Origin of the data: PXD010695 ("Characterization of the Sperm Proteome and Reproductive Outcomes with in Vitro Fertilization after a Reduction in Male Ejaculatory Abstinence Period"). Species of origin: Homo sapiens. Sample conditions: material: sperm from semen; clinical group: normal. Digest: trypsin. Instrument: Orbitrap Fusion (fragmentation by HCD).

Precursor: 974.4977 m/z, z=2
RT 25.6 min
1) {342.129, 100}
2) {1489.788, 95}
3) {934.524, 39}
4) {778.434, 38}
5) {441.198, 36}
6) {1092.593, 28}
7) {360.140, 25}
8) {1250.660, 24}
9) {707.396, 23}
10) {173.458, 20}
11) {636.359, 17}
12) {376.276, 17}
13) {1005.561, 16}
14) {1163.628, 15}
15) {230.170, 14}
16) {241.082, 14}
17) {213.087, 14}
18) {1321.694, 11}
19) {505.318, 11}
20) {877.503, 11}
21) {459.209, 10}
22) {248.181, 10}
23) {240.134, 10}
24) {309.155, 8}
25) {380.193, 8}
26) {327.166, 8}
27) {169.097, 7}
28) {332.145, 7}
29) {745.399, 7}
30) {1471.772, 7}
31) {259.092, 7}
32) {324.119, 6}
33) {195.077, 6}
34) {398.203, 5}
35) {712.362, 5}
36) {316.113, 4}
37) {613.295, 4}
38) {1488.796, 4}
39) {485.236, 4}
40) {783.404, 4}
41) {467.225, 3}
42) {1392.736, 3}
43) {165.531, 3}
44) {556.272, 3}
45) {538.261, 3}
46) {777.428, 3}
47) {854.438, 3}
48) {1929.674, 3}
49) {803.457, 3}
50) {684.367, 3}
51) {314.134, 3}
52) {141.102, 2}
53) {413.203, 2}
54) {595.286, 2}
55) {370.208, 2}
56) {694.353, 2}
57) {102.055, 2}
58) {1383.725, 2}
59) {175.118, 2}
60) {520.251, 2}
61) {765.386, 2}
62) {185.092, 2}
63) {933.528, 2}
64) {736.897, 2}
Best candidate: (+42.01)-SETVPAASASAGVAAMEK(+229.16) (near certain)
Modified residues: acetylation on the N-terminus and a TMT 6/10/11-plex tag on K18; Theoretical neutral mass: 1946.9822 Da; Error: -0.7 ppm; Intensity explained: 81%; Bonds covered: 16 of 17; Species: Homo sapiens
Identified fragments:
102.06  a1
141.10  internal PA-CO
169.10  internal PA
230.17  whole tag
240.13  internal PAA
241.08  b2-H2O
259.09  b2
327.17  internal PAAS
332.15  a3
342.13  b3-H2O
360.14  b3
376.28  y1
398.20  internal PAASA
441.20  b4-H2O
459.21  b4
485.24  internal PAASAS
505.32  y2
636.36  y3
707.40  y4
745.40  y14++
778.43  y5
877.50  y6
934.52  y7
1005.56  y8
1092.59  y9
1163.63  y10
1250.66  y11
1321.69  y12
1392.74  y13
1471.77  y14-H2O
1489.79  y14